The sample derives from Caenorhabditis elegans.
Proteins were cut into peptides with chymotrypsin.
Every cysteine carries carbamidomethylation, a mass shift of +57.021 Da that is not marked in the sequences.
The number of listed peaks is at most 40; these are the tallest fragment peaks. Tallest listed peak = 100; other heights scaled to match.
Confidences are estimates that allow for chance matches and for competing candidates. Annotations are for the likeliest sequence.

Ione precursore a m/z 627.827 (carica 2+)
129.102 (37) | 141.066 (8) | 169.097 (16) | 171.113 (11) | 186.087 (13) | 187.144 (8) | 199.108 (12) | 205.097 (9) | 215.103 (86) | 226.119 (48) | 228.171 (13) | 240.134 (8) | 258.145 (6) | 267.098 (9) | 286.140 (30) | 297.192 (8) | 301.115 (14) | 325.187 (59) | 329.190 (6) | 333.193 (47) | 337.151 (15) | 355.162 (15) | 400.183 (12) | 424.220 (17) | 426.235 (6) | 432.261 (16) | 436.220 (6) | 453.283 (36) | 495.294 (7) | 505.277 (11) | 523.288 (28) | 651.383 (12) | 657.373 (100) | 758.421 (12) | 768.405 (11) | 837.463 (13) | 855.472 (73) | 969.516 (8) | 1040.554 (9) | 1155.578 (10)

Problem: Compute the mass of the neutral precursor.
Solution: 1253.639 Da, the result of (m/z minus 1.00728) times 2.

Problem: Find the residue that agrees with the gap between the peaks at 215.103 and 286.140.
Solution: Observed difference: 71.037. Matching residue: alanine (A). Residue mass: 71.037.

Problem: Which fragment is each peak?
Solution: {"657.373": "y5", "215.103": "b2", "855.472": "y7", "325.187": "int PQV", "226.119": "int PQ", "333.193": "y2", "453.283": "int PQVK", "286.140": "b3", "523.288": "int PTPQV", "424.220": "int PTPQ", "432.261": "y3", "301.115": "int DAN", "228.171": "int VK", "186.087": "int AN", "837.463": "y7-H2O", "651.383": "int PTPQVK", "199.108": "int PT", "758.421": "y6", "400.183": "b4", "171.113": "int PT-CO", "1155.578": "y10", "1040.554": "y9", "205.097": "y1", "969.516": "y8", "258.145": "a3", "329.190": "y5++", "426.235": "int TPQV"}

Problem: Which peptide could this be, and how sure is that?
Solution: VDANPTPQVKW 99%

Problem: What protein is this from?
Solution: Disorganized muscle protein 1 (dim-1, Q18066), residues 345 to 355.

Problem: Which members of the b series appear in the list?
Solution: b2, b3 and b4.

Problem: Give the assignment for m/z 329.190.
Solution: m/z 329.190 corresponds to y5++, i.e. the last 5 residues (PQVKW), charge 2+.